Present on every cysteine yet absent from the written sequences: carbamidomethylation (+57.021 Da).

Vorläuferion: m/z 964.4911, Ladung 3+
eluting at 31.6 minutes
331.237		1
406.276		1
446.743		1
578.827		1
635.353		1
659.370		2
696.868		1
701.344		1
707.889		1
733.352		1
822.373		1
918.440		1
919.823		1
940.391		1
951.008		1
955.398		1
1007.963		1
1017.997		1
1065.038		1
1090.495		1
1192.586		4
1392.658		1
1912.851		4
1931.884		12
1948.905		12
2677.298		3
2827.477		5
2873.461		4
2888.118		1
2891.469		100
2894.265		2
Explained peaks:
mz,ion
331.237,y3 +IAK
1192.586,y11
733.352,y14++ +SAN[Deamidated]
918.440,y18++
1017.997,y20++ +AQ
1065.038,b21++
701.344,y14-CH4SO++
2891.469,p
Match: KVTTNAEIAQVGTISAN[Deamidated]GDKEVGEM[Oxidation]IAK - 0.55
Measured neutral mass: 2890.451 Da

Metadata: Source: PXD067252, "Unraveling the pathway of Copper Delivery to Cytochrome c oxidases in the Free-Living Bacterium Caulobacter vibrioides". Derived from Caulobacter vibrioides NA1000. Experimental condition: strain: NA1000; material: whole cells. Proteins were proteolysed with trypsin. The mass spectrometer used for acquisition was timsTOF Pro.